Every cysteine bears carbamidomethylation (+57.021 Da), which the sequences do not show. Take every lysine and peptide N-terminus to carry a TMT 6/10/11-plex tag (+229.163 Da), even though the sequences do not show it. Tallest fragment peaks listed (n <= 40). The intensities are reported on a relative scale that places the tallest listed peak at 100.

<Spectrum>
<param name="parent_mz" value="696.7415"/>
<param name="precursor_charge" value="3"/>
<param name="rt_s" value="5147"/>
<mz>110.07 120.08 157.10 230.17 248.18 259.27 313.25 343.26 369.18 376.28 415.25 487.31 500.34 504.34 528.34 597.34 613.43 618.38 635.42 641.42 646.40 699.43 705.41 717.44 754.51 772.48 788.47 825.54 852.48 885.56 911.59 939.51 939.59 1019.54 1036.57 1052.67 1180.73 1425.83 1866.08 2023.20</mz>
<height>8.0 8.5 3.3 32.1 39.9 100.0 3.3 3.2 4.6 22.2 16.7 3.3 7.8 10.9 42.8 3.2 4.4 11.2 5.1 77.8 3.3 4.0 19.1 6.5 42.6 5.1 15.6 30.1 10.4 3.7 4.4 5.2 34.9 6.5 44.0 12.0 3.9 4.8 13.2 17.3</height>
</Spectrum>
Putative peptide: GQILLANLPSFSNQK, probability 0.99
Modified residues: only the fixed ones
Chemical formula: C89[13C]8H160N22[15N]2O26
Calculated mass: 2087.2145 Da
Cleavages seen: 13 of 14
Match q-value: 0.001
Protein: Uncharacterized protein YtxK (ytxK, P37876)
Annotation:
| m/z | ion |
|---|---|
| 120.08 | Imm-F |
| 230.17 | cleaved tag |
| 376.28 | y1 |
| 415.25 | b2 |
| 487.31 | y2-NH3 |
| 500.34 | a3 |
| 504.34 | y2 |
| 528.34 | b3 |
| 613.43 | a4 |
| 618.38 | y3 |
| 641.42 | b4 |
| 705.41 | y4 |
| 754.51 | b5 |
| 825.54 | b6 |
| 852.48 | y5 |
| 911.59 | a7 |
| 939.51 | y6 |
| 939.59 | b7 |
| 1019.54 | y7-NH3 |
| 1036.57 | y7 |
| 1052.67 | b8 |

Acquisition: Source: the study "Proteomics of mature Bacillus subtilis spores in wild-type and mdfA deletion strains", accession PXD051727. Sample organism: Bacillus subtilis PY79. Experimental condition: strain: PY79; material: mature spores; extract: high pH reversed-phase peptide fraction; fraction: 8. Protease used: trypsin. Source instrument: Orbitrap Fusion.